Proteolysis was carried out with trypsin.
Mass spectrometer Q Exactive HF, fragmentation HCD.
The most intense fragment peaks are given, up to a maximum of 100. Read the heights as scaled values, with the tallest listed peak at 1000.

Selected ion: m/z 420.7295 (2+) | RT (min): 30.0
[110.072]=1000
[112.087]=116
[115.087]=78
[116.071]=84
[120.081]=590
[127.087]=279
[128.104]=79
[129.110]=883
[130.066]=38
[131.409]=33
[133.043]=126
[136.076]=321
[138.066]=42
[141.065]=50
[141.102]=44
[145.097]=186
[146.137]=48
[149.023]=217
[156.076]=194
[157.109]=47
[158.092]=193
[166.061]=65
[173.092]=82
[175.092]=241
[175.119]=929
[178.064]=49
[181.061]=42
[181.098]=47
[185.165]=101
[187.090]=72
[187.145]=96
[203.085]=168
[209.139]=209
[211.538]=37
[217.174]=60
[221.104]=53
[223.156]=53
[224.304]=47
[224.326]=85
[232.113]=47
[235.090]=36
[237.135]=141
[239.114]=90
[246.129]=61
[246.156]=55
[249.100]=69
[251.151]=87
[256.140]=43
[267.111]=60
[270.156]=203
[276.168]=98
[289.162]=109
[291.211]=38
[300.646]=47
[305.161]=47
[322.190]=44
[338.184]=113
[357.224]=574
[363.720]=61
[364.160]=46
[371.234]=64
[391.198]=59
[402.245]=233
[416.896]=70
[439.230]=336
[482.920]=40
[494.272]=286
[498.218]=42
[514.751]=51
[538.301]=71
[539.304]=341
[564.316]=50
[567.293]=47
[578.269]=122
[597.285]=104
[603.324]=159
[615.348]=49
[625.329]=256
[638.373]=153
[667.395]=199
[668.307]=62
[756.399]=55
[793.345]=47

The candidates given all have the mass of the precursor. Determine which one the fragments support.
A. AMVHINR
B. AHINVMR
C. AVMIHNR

The answer is A. Compare the matched b and y ions: 7 for A, 2 for B and 4 for C.

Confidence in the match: 98%
Peak identities: {"110.07": "immonium H", "112.09": "immonium R-NH3", "157.11": "y1-H2O", "158.09": "y1-NH3", "175.09": "a2", "175.12": "y1", "203.09": "b2", "270.16": "y4^2", "289.16": "y2", "402.25": "y3", "539.30": "y4", "638.37": "y5"}